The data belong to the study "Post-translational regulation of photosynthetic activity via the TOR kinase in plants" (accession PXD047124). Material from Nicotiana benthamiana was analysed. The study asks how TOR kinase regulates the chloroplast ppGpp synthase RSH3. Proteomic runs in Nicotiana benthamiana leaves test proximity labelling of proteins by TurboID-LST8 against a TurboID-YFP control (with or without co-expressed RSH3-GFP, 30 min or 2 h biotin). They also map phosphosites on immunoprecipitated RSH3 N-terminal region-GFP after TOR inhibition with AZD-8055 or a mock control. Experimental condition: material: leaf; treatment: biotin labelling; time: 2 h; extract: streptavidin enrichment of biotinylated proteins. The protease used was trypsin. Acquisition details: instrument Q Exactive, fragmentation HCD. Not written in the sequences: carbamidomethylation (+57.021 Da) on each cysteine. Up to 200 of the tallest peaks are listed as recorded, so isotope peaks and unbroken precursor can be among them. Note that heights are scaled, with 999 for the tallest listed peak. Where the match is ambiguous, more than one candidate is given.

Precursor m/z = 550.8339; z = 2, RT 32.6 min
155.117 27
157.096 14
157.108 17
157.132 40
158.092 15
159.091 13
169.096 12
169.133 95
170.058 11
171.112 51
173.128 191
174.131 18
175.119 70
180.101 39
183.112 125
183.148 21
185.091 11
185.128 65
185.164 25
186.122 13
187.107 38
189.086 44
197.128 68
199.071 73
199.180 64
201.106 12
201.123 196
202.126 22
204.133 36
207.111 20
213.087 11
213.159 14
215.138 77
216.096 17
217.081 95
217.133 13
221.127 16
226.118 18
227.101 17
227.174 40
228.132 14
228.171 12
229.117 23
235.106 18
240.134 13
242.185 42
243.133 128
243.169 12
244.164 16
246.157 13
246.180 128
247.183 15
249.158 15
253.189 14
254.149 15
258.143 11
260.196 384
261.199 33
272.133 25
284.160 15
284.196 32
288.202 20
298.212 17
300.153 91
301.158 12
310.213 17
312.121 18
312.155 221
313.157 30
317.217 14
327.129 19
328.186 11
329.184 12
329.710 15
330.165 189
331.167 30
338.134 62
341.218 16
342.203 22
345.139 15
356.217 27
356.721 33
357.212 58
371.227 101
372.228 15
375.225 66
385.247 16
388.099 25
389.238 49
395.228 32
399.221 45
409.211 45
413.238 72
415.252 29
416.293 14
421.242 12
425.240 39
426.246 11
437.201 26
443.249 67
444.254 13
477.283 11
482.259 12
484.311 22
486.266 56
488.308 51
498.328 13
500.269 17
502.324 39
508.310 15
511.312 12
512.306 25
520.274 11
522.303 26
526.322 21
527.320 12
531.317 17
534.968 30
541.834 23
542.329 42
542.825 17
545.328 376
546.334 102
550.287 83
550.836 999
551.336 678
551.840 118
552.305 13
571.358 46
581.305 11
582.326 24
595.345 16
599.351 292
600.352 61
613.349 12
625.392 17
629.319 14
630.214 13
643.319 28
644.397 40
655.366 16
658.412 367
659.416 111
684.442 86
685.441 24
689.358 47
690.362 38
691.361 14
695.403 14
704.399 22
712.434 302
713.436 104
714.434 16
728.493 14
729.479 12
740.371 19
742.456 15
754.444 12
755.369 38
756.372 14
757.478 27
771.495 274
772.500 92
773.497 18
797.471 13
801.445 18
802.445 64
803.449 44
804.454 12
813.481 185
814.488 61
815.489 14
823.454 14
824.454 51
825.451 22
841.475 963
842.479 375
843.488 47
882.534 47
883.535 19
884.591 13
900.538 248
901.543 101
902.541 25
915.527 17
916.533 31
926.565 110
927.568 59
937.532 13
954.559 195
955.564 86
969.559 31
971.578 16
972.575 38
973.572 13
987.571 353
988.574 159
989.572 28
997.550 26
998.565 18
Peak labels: 246.180 y2 +VK | 375.225 y3 +E | 488.308 y4 +L | 545.328 y5 +G | 658.412 y6 +L | 329.710 y6²⁺ | 771.495 y7 +L | 900.538 y8 +E | 987.571 y9 +S | 201.123 b2 +LS | 330.165 b3 +E | 443.249 b4 +L | 613.349 b6 +LG | 228.171 y2-H2O | 357.212 y3-H2O | 882.534 y8-H2O | 969.559 y9-H2O | 183.112 b2-H2O | 312.155 b3-H2O | 425.240 b4-H2O | 595.345 b6-H2O | 173.128 a2 | 415.252 a4 | 284.196 internal LLG | 300.153 internal GLE | 342.203 internal LEV | 356.217 internal ELL | 399.221 internal GLEV | 413.238 internal ELLG | 174.131 a2+i | 202.126 b2+i | 247.183 y2+i | 301.158 internal GLE+i | 313.157 b3-H2O+i | 331.167 b3+i | 426.246 b4-H2O+i | 444.254 b4+i | 546.334 y5+i | 659.416 y6+i | 772.500 y7+i | 773.497 y7+2i | 883.535 y8-H2O+i | 901.543 y8+i | 902.541 y8+2i | 988.574 y9+i | 989.572 y9+2i
Top hit: LSELLGLEVK
Assignment confidence: high
Alternative assignments: none
Mods: none; Backbone bonds with an ion: 8 of 9; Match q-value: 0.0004; From protein: Phosphoglycerate kinase (LOC104227335, A0A1U7WUE6); Observed mass: 1099.653 Da; Order not fixed by the main ion series: V9-K10